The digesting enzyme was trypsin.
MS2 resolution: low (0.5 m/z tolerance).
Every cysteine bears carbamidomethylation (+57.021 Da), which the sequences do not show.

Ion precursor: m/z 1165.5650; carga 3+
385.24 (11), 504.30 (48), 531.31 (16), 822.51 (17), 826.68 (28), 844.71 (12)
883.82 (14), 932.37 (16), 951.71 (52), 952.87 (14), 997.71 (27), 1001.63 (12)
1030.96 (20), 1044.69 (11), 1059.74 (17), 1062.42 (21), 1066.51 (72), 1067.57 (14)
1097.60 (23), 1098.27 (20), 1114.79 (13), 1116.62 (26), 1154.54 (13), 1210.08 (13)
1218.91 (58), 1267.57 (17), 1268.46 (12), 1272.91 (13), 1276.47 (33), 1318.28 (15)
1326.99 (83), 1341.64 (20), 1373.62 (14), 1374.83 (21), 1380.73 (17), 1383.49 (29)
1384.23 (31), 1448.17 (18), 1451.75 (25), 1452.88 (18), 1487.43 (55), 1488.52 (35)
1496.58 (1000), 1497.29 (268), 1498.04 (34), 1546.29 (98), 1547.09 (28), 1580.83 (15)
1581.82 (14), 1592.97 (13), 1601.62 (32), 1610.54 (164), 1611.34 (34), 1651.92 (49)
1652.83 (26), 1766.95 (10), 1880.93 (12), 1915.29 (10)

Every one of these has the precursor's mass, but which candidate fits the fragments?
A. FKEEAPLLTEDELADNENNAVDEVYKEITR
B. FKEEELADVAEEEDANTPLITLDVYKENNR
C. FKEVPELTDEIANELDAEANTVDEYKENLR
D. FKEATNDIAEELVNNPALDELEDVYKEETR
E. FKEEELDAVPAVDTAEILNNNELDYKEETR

C, that is, FKEVPELTDEIANELDAEANTVDEYKENLR. b and y ions with a match: 1 for A, 4 for B, 27 for C, 3 for D and 3 for E.

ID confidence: 99%
Assigned peaks: 504.30 -> b4, 822.51 -> y6, 951.71 -> y7, 952.87 -> y7 iso1, 1030.96 -> y27+++, 1066.51 -> y8, 1067.57 -> y8 iso1, 1097.60 -> y19++, 1116.62 -> y29+++, 1218.91 -> y21++, 1276.47 -> y22++, 1326.99 -> y23++, 1380.73 -> y11, 1383.49 -> y24++, 1451.75 -> y12, 1452.88 -> y12 iso1, 1487.43 -> y26-H2O++, 1496.58 -> y26++, 1580.83 -> y13, 1581.82 -> y13 iso1, 1610.54 -> y28++